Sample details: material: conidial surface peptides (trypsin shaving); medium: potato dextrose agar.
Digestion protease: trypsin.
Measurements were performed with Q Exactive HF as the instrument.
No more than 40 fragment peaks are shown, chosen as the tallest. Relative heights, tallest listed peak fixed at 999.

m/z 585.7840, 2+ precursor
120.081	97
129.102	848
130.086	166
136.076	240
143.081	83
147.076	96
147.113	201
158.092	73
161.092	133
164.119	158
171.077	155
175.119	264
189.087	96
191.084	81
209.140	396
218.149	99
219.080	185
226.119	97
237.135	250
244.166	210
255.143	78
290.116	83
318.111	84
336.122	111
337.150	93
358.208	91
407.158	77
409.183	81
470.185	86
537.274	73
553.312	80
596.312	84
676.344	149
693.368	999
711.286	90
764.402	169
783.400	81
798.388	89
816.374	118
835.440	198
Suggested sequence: STM[+15.9949]AAPPD[-18.0106]NLR
Confidence: 85%
Lower-ranked matches: none
Formula: C48H79N15O17S
Monoisotopic mass: 1169.5499 Da
Error: +3.0 ppm
Intensity explained: 39%
Neutral mass: 1169.553 Da
Ions assigned: 158.092 y1-NH3, 161.092 a2, 171.077 b2-H2O, 175.119 y1, 189.087 b2, 290.116 int M[+15.9949]AA, 318.111 b3-H2O, 336.122 b3, 407.158 b4, 596.312 y5, 676.344 y6-NH3, 693.368 y6, 764.402 y7, 835.440 y8